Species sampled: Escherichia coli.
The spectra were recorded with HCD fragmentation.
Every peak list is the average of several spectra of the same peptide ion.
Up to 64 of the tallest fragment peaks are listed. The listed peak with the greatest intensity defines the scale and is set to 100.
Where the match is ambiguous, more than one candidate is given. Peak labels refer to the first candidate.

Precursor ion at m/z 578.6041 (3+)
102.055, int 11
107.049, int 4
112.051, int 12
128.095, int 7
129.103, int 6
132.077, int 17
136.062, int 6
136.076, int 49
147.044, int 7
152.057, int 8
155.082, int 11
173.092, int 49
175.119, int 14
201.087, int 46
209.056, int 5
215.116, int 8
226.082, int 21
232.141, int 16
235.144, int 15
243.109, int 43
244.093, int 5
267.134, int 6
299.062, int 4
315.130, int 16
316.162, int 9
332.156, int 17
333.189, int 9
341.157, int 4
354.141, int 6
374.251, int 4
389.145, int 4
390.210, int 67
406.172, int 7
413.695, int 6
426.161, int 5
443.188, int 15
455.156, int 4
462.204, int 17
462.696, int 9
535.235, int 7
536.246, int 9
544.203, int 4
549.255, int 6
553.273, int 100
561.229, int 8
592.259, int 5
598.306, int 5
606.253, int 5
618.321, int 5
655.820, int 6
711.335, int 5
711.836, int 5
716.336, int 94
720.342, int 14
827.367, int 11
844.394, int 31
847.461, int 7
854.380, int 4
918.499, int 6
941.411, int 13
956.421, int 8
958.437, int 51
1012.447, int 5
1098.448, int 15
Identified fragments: imm. E (102.06) | imm. Y (136.08) | y1 (175.12) | a2 (267.13) | y3 (374.25) | y10++ (598.31) | y5 (618.32) | y11++ (655.82) | y12-H2O++ (711.34) | y12-H2O++ isotope (711.84) | y12++ (720.34) | y7 (847.46) | y8 (918.50)
Peptide matches:
- YV(+31.99)EDNYATKEDAKR (probable)
PTMs: dioxidation on V2
Molecular formula: C73H112N20O29
Monoisotopic mass: 1732.7904 Da
Bonds covered: 8 of 13
Protein: Acetate kinase (ackA, P0A6A3)
Position in protein: 288-301
Taxon: Escherichia coli
Order not shown by the fragments: Y1-V2, N5-Y6, T8-K9, E10-D11, A12-K13